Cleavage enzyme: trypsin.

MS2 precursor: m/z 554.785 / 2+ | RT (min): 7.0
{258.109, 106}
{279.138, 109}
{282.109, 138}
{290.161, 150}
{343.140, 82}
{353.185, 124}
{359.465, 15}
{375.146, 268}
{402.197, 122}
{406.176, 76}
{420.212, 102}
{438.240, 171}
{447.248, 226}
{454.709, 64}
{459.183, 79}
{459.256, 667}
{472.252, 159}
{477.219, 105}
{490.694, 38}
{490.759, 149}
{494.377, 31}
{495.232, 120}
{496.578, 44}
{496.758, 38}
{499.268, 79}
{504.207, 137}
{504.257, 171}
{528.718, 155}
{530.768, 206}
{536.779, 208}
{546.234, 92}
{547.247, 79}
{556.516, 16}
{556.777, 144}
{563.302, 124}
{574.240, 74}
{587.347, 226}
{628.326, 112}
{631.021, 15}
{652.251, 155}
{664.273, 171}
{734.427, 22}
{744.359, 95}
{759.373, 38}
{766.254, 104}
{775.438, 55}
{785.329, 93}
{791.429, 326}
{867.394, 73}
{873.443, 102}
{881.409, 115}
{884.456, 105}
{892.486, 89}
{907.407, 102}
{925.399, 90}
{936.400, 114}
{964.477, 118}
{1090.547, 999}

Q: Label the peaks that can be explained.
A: y(5)+ 459.256 | y(6)+ +K 587.347 | y(7)+ +F 734.427 | y(8)+ +G 791.429 | y(9)+ +T 892.486 | b(4)+ 375.146 | y(9)-NH3++ 438.240 | b(5)-H2O+ 504.207

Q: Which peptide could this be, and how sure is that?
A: ESTGFKPGSAK [secure]

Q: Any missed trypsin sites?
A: Zero missed sites.